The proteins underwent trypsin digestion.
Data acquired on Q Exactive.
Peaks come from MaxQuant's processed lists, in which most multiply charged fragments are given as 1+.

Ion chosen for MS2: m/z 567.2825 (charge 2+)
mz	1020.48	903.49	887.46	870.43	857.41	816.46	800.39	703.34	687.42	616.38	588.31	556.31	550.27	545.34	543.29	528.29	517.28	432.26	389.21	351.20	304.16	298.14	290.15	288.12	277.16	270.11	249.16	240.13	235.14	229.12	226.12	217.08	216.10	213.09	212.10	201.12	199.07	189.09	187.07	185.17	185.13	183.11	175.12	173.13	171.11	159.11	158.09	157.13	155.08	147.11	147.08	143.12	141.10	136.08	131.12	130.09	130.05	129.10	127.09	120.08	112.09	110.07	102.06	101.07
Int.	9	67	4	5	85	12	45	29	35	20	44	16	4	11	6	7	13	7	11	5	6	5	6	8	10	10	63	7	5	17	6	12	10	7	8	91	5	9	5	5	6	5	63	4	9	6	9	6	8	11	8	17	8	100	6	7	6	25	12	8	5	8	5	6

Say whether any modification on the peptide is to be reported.
Nope.

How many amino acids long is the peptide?
Residue count: 10.

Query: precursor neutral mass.
The calculation (m/z − 1.00728) × 2 returns 1132.550 Da.

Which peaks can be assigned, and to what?
y1 (175.12), y2 (290.15), y3 (389.21), y4 (517.28), y5 (588.31), y6 (703.34), y7 (800.39), y8 (857.41), y9 (1020.48), b2 (277.16), y1-NH3 (158.09), a2 (249.16), internal GP-CO (127.09), internal GP (155.08), internal DA (187.07), internal PD (213.09), internal GPD (270.11), imm. Q (101.07), imm. R-NH3 (112.09), imm. Y (136.08)

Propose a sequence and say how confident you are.
1. LYGPDAQVDR: 0.99

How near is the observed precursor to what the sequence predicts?
Calculated m/z: 567.2829; error: -0.7 ppm.

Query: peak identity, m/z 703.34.
The signal at m/z 703.34 corresponds to y6, namely the last 6 residues (DAQVDR), charge 1+.